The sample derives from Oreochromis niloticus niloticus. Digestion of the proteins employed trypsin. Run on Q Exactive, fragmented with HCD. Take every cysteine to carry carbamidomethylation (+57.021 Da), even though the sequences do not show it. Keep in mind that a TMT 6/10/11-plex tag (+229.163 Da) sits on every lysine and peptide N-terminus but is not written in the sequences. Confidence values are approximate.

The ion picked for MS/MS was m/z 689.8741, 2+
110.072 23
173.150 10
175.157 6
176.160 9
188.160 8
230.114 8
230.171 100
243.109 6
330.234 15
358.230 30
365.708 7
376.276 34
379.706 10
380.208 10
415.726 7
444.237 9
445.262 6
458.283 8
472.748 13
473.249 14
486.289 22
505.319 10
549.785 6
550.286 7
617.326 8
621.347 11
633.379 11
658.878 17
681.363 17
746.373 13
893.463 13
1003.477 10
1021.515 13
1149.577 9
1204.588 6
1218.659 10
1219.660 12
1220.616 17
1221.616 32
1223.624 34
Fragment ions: cleaved tag (230.171) | a1 (330.234) | b1 (358.230) | y1 (376.276) | b2 (486.289) | y2 (505.319) | b3 (617.326) | y3 (633.379) | p-NH3++ (681.363) | b4 (746.373) | y5 (893.463) | b6 (1003.477) | y6 (1021.515)
Candidate: QQMEQEK (0.99)
Calculated mass: 1377.7328 Da
Error: +0.6 ppm
Intensity explained: 48%
Protein: Plectin b (plecb, A0A669E617)
Protein's organism: Oreochromis niloticus